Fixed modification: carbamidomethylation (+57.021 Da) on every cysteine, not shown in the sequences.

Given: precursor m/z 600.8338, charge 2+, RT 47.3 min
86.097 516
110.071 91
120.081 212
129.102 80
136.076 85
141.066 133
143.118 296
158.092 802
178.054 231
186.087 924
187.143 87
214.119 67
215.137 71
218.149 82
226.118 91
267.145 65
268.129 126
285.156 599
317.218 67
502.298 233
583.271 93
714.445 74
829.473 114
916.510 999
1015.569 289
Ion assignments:
- y2 +AK, 218.149
- y3 +V, 317.218
- y5 +NA, 502.298
- y7 +IV, 714.445
- y8 +D, 829.473
- y9 +S, 916.510
- y10 +V, 1015.569
- b2 +NA, 186.087
- b3 +V, 285.156
- y1-18, 129.102
- b3-18, 267.145
- b3-17, 268.129
- b6-17, 583.271
- a2, 158.092
- int VN, 214.119
- immonium L/I, 86.097
Ranked matches: {"NAVSDIVNAVAK": 0.99}
Mods: none; Calculated monoisotopic mass: 1199.6510 Da; Precursor mass error: +1.7 ppm; Intensity explained: 80%; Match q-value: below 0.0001; From protein: Uncharacterized protein (RAM_44095, A0A9R0P6Z7); Location: 160-171; Protein's organism: Amycolatopsis mediterranei; Precursor neutral mass: 1199.653 Da

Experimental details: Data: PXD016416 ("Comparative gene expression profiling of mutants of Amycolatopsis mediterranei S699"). The sample analysed here came from Amycolatopsis mediterranei S699. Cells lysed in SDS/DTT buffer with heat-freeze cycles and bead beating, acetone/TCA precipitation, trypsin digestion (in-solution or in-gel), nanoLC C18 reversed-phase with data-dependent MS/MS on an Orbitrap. Experimental condition: material: cells. Digest: trypsin. Acquired on Q Exactive.